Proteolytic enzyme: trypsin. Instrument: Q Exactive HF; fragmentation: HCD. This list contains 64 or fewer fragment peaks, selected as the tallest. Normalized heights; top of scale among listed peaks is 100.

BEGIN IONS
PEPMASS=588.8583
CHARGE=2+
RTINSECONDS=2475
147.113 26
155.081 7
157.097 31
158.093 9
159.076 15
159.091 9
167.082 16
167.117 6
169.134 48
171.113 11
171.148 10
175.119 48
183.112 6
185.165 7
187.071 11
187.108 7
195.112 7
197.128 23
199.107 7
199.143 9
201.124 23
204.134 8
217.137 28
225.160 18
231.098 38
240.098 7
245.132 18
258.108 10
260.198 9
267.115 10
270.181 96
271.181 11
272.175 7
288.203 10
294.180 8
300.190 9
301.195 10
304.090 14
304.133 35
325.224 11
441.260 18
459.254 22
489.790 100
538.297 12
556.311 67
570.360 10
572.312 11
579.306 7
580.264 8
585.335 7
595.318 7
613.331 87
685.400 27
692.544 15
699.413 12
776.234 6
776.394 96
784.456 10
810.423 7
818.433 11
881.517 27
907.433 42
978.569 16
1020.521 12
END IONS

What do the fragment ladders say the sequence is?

Precursor (2+) at m/z 588.8583: neutral mass 1175.702 Da.

Reading the y ions from the C-terminus, with water plus a proton (19.018) as the start:
y1 175.119: +156.101 = R
y2 272.175: +97.056 = P
y 572.312: +300.137 = a mass that would fit H + Y, or N + W
y 685.400: +113.088 = L/I
y 784.456: +99.056 = V
y 881.517: +97.061 = P
y 978.569: +97.052 = P
What remains between the final y ion and the whole peptide (MH+)? 198.14 = a mass that would fit V + V

Result: [198.14 Da]PPVL[300.137 Da]PR, incomplete where a mass is shown. Read L as L or I.

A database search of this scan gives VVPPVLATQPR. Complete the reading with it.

The gap of 198.14 is VV, calculated 198.137.
The gap of 300.137 is ATQ, calculated 300.143.
Calculated mass 1175.703 Da; observed 1175.702 Da.

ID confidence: confident, 99%
Annotation: 158.093 = y_1-NH3, 171.148 = a_2, 175.119 = y_1, 199.143 = b_2, 272.175 = y_2, 294.180 = internal VPP, 441.260 = y_8²⁺, 489.790 = y_9²⁺, 572.312 = y_5, 685.400 = y_6, 784.456 = y_7, 881.517 = y_8, 978.569 = y_9